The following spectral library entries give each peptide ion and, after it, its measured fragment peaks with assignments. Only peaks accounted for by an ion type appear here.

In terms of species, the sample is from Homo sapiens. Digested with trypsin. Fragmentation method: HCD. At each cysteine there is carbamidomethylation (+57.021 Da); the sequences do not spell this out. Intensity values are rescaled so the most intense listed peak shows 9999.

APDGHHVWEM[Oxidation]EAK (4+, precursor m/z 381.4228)
110.072;5135 "imm. H"
129.102;6462 "y1-H2O+"
130.087;4379 "y1-NH3+"
141.103;1656 "a2+"
147.113;6215 "y1+"
159.093;639 "imm. W"
169.098;856 "b2+"
218.151;9999 "y2+"
329.184;6192 "y3-H2O+"
347.196;1133 "y3+"
357.672;1120 "b7++"
494.233;4313 "y4+"
623.270;6594 "y5+"
Certainty: 0.85

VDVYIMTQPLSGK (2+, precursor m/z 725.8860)
129.102;861 "y1-H2O+"
136.075;1814 "imm. Y"
147.113;371 "y1+"
173.128;262 "internal LS-CO"
183.149;318 "internal PL-CO"
187.107;1313 "a2+"
201.122;289 "internal LS"
204.134;711 "y2+"
211.144;409 "internal PL"
215.102;4155 "b2+"
217.137;307 "internal IM-CO"
230.113;646 "internal TQ"
235.143;1330 "internal VY-CO"
245.131;315 "internal IM"
249.159;1340 "internal YI-CO"
263.138;1185 "internal VY"
273.155;238 "y3-H2O+"
277.154;977 "internal YI"
286.175;505 "a3+"
291.165;2527 "y3+"
298.175;727 "internal PLS"
314.170;4675 "b3+"
339.201;282 "internal QPL"
343.142;448 "internal MTQ-H2O"
355.196;327 "internal PLSG"
361.153;562 "internal MTQ"
376.222;440 "internal VYI"
378.165;1472 "internal DVY"
404.249;399 "y4+"
431.227;428 "y8++"
449.238;1083 "a4+"
477.234;864 "b4+"
483.290;832 "y5-H2O+"
491.251;823 "internal DVYI"
501.302;9999 "y5+"
562.323;224 "a5+"
590.319;268 "b5+"
611.349;648 "y6-H2O+"
612.333;1045 "y6-NH3+"
629.361;489 "y6+"
730.407;2351 "y7+"
843.437;503 "y8-H2O+"
861.447;4333 "y8+"
956.521;281 "y9-H2O+"
974.531;2428 "y9+"
1137.593;1570 "y10+"
1236.662;243 "y11+"
Certainty: 0.99